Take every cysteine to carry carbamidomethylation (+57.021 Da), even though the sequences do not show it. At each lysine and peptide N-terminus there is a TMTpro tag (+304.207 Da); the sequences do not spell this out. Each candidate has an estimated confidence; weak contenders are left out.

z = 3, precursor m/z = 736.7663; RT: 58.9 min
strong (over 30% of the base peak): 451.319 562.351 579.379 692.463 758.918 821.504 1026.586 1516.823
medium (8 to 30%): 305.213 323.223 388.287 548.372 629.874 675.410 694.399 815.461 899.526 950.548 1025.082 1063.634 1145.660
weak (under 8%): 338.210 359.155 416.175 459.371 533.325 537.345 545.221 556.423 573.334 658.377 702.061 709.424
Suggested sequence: VRDLQTQLEELQK (confidence 99%)
Modifications: only the fixed ones
Precursor error: -0.0 ppm
Share of listed intensity explained: 75%
Cleavages seen: 7 of 12
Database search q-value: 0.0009
Organism: Homo sapiens
Residues the ladder does not order: V1-D3, L4-Q7
Annotation: intact tag 305.213, b_3(2+) 338.210, y_1 451.319, y_2-NH3 562.351, b_7(2+) 573.334, y_2 579.379, b_8(2+) 629.874, b_3 675.410, y_3 692.463, b_9(2+) 694.399, b_10(2+) 758.918, b_11(2+) 815.461, y_4 821.504, b_5-NH3 899.526, y_5 950.548, y_6 1063.634, b_7 1145.660, b_10 1516.823

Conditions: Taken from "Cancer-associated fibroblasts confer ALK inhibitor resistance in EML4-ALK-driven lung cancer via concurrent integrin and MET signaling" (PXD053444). Sample organism: Homo sapiens. Sample conditions: run type: fraction series; extract: whole proteome (no phospho-enrichment); tmt channels: vehicle (DMSO) or ALK inhibitor (AL1), monoculture or coculture with fibroblasts, 4 replicates each; fraction: 16. Digestion of the proteins employed trypsin. Mass spectrometer: Q Exactive.